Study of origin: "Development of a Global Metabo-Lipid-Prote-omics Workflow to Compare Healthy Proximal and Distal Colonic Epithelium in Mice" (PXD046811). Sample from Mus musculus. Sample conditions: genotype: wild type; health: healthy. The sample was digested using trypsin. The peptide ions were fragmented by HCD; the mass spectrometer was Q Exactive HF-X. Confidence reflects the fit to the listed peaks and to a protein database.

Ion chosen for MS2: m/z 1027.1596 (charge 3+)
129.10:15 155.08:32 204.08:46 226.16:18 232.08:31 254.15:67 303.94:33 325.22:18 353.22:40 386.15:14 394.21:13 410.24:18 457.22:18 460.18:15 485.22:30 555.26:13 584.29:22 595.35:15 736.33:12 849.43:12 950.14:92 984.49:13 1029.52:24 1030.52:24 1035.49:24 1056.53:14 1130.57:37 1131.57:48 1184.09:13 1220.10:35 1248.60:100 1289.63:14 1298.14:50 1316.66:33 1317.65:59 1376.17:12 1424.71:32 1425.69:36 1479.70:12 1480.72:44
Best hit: C[Carbamidomethyl]APGVVGPTEADIDFDIIRNDNDTFTVK (90%)
Chemical formula: C133H207N35O47S
Cleavages seen: 9 of 27
Protein: Filamin-A (Flna, Q8BTM8)
Residues whose order the peaks leave open: C1-A2, P8-E10, A11-D14, F15-D23, T24-K28
Matched peaks:
129.10 15 y1-H2O+
155.08 32 ?
204.08 46 a2+
226.16 18 ?
232.08 31 b2+
254.15 67 internal-PGV
303.94 33 ?
325.22 18 ?
353.22 40 internal-PGVV
386.15 14 b4+
394.21 13 ?
410.24 18 internal-PGVVG
457.22 18 a5+
460.18 15 ?
485.22 30 b5+
555.26 13 ?
584.29 22 b6+
595.35 15 y5+
736.33 12 ?
849.43 12 y14++
950.14 92 y26+++
984.49 13 ?
1029.52 24 ?
1030.52 24 ?
1035.49 24 y9-H2O+
1056.53 14 y18++
1130.57 37 ?
1131.57 48 ?
1184.09 13 ?
1220.10 35 y21++
1248.60 100 y22++
1289.63 14 y23-NH3++
1298.14 50 y23++
1316.66 33 ?
1317.65 59 ?
1376.17 12 y25++
1424.71 32 y26++
1425.69 36 ?
1479.70 12 ?
1480.72 44 ?